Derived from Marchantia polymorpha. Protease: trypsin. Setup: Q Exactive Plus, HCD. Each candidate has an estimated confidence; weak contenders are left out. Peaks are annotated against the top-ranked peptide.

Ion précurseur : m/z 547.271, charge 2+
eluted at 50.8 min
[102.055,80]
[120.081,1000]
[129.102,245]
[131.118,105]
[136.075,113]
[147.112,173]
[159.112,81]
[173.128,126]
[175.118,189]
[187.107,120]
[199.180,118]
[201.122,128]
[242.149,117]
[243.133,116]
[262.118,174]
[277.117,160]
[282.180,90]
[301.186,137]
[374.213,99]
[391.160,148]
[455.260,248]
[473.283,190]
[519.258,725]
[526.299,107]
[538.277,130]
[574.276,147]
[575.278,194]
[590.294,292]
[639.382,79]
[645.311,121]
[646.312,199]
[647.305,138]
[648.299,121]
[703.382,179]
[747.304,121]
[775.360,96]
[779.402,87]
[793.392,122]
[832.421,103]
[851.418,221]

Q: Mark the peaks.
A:
immonium E	102.055
immonium F	120.081
y1-H2O	129.102
y1	147.112
int. EL	243.133
b3	262.118
int. FE	277.117
int. LAP	282.180
y3-CH4SO	301.186
b4	391.160
y5-CH4SO	455.260
y5	519.258
y6-CH4SO	526.299
b6	575.278
y6	590.294
y7-CH4SO	639.382
y7	703.382
y8	832.421

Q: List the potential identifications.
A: GGFELAPGAM(ox)K (0.99)